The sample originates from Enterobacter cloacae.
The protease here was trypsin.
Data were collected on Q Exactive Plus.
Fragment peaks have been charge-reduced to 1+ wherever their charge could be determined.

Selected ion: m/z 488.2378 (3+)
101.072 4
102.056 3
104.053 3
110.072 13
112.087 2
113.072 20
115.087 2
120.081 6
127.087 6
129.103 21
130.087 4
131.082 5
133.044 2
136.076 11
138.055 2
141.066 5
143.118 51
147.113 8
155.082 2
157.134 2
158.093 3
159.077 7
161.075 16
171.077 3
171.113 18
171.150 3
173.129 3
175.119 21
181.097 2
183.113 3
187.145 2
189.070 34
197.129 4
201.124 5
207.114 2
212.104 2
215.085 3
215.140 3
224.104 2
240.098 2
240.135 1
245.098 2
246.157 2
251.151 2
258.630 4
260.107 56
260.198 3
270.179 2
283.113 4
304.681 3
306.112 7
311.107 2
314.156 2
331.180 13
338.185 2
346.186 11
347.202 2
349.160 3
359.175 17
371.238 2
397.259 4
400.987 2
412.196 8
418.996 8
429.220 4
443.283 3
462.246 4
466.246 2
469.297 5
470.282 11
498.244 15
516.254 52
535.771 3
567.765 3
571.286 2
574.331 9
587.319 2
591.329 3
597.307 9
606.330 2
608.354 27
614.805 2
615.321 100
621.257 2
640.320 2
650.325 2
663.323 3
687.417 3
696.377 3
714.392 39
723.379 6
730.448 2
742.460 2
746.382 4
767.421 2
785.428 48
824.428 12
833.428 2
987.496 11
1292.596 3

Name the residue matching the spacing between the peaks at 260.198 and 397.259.
The difference is 137.061, which corresponds to histidine (H), residue mass 137.059.

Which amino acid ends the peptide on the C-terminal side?
Lysine, written K.

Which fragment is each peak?
143.118: a(2)
608.354: y(5)
129.103: y(1)-H2O
171.113: b(2)
110.072: imm H
824.428: y(7)
136.076: imm Y
987.496: y(8)
147.113: y(1)
306.112: int. SAM[Oxidation]
723.379: y(6)
130.087: y(1)-NH3
462.246: int. PNHL
397.259: y(3)
567.765: y(9)^2
591.329: y(5)-NH3
349.160: int. PNH
1292.596: y(11)
304.681: y(5)^2
104.053: imm M
535.771: y(9)-CH4SO^2
260.198: y(2)
240.135: b(3)-H2O

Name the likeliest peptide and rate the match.
AVSAM[Oxidation]YTDPNHLK
Confidence in the match: 99%

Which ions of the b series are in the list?
b2.

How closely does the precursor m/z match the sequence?
The theoretical value, m/z 488.2380, yields a relative error of -0.4 ppm.

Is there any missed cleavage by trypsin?
No missed cleavages.

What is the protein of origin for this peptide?
Tryptophan--tRNA ligase (WP5S18C02_06740, A0A6S5JQC3), residues 218 to 230 (shared; other genes: 3).